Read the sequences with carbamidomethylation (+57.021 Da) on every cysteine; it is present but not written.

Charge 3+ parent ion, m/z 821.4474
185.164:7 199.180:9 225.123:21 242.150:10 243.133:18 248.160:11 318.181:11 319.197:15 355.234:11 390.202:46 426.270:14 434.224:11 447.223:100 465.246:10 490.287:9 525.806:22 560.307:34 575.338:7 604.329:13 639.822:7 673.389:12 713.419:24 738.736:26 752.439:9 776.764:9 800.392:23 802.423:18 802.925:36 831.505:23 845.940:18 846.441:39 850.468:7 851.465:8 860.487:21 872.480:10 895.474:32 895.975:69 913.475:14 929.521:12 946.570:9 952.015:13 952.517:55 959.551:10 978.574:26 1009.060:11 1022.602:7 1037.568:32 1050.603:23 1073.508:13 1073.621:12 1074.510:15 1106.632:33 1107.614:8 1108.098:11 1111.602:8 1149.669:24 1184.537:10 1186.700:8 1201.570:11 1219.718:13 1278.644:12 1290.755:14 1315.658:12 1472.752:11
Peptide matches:
#1 [Acetyl]-SLFGLIVSGRLPQSDFVAVDATK | very strong, 99%
PTMs: acetylation on the N-terminus
Calculated monoisotopic mass: 2461.3217 Da
Explained intensity: 33%
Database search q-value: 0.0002
Protein: Protein OPI10 homolog (CG13926, Q9W0C7)
Position in protein: 2-24
Protein's organism: Drosophila melanogaster
Precursor neutral mass: 2461.320 Da
Annotation:
225.12: b2-H2O
243.13: b2
248.16: y2
318.18: int LFG
319.20: y3
390.20: b3
434.22: y4
447.22: b4
560.31: b5
604.33: y6
673.39: b6
802.42: y15(2+)
845.94: y16(2+)
850.47: y8
851.47: y8 13C
895.47: y17(2+)
952.02: y18(2+)
1108.10: b21(2+)
Another precursor seems to contribute: LRPNLGTLNAVLQCISTFGNFK, 3+, precursor 821.78. Ions: y4 465.25, b7 752.44, y7 800.39, y8 913.48, b10 1050.60, y9 1073.51, b11 1149.67, y10 1201.57

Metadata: The sample derives from Drosophila melanogaster. Sample conditions: material: ovary; extract: streptavidin-enriched biotinylated peptides. Protease used: trypsin. Mass spectrometer: Orbitrap Eclipse. Fragmentation method: HCD.